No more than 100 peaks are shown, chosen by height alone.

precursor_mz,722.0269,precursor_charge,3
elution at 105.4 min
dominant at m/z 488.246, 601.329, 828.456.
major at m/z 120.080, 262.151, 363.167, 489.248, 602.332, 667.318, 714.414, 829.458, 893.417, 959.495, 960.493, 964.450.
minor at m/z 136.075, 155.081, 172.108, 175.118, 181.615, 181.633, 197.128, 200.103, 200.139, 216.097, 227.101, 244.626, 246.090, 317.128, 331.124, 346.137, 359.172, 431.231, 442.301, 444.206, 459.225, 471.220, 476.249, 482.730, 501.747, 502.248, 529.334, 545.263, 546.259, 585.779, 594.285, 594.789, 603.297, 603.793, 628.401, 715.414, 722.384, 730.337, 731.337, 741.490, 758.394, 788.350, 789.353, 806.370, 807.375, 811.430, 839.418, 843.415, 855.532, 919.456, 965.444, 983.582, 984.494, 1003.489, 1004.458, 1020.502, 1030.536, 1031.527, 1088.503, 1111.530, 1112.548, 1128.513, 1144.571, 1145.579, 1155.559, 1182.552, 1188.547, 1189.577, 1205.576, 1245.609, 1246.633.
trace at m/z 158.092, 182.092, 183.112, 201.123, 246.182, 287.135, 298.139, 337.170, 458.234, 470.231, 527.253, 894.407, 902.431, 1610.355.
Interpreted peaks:
175.118,y1
262.151,y2
488.246,y4
244.626,y4++
601.329,y5
714.414,y6
828.456,y7
959.495,y8
1030.536,y9
1144.571,y10
200.103,b2
363.167,b3
476.249,b4
806.370,b7
919.456,b8
1020.502,b9
1205.576,b11
158.092,y1-NH3
470.231,y4-H2O
471.220,y4-NH3
811.430,y7-NH3
182.092,b2-H2O
346.137,b3-NH3
459.225,b4-NH3
546.259,b5-NH3
788.350,b7-H2O
902.431,b8-NH3
1188.547,b11-NH3
172.108,a2
183.112,internal LS-H2O
201.123,internal LS
216.097,internal SQ
227.101,internal PE
246.090,internal MN
287.135,internal TNA
317.128,internal NAM
331.124,internal SQD
359.172,internal MNI
444.206,internal LSQD
136.075,imm(Y)
489.248,y4 13C
602.332,y5 13C
715.414,y6 13C
789.353,b7-H2O 13C
807.375,b7 13C
829.458,y7 13C
960.493,y8 13C
1145.579,y10 13C
Match: QAYLSQDLTNAMNILPESR
P(correct): 99%
Other contenders: -
Molecular formula: C92H150N26O32S
Theoretical neutral mass: 2163.0630 Da
Precursor error: -1.9 ppm
Observed mass: 2163.059 Da
Residues whose order the peaks leave open: Q1-A2, S5-D7, P16-E17

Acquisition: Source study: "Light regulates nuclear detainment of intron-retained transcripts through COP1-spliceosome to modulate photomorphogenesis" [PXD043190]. The biological material was derived from Arabidopsis thaliana. Recorded for this sample: genotype: DCS3 overexpression (HA tag); treatment: immunoprecipitation bait DCS3 (HA tag). The protease here was trypsin. Instrument: Orbitrap Fusion (fragmentation by HCD).